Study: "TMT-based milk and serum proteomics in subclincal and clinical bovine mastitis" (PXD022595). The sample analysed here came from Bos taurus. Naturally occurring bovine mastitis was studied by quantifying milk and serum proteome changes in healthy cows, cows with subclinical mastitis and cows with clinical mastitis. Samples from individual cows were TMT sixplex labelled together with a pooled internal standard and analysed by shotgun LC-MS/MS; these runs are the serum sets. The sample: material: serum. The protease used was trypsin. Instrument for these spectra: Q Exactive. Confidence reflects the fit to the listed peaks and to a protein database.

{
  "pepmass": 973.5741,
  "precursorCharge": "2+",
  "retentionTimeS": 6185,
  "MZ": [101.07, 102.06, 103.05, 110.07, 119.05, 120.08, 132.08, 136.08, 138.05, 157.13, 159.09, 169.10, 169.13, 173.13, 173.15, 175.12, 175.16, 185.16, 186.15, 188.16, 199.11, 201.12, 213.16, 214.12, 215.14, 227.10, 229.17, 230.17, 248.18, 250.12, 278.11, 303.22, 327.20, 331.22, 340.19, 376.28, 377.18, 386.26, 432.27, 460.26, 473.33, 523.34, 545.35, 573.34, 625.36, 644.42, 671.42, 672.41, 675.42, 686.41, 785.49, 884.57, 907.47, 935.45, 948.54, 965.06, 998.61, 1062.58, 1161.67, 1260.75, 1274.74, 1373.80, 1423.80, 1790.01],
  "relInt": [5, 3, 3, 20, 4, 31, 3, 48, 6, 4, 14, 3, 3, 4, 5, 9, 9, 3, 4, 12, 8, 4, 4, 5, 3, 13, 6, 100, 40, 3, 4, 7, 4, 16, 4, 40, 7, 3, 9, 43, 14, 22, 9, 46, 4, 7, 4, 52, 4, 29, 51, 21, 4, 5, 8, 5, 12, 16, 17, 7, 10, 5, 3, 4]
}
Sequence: [TMT6plex]-TELVLVNYVYFK[TMT6plex], 99%
Modifications: a TMT 6/10/11-plex tag on the N-terminus and a TMT 6/10/11-plex tag on K12 | Chemical formula: C89[13C]8H150N16[15N]2O23 | Mass error: +0.3 ppm | Share of listed intensity explained: 74% | Bond coverage: 11 of 11 | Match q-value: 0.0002 | Order not fixed by the main ion series: none
Ions assigned:
y1 +K[TMT6plex] 376.28
y2 +F 523.34
y3 +Y 686.41
y5 +YV 948.54
y6 +N 1062.58
y8 +LV 1274.74
y9 +V 1373.80
b1 +[TMT6plex]-T 331.22
b2 +E 460.26
b3 +L 573.34
b4 +V 672.41
b5 +L 785.49
b6 +V 884.57
b7 +N 998.61
b8 +Y 1161.67
b9 +V 1260.75
b10 +Y 1423.80
a1 303.22
a2 432.27
a3 545.35
a4 644.42
p-NH3^2 965.06
internal-LV-CO 185.16
internal-LV 213.16
internal-VN 214.12
internal-NY-CO 250.12
internal-NY 278.11
internal-LVN 327.20
internal-VNY 377.18
imm E 102.06
imm F 120.08
imm Y 136.08
whole tag 230.17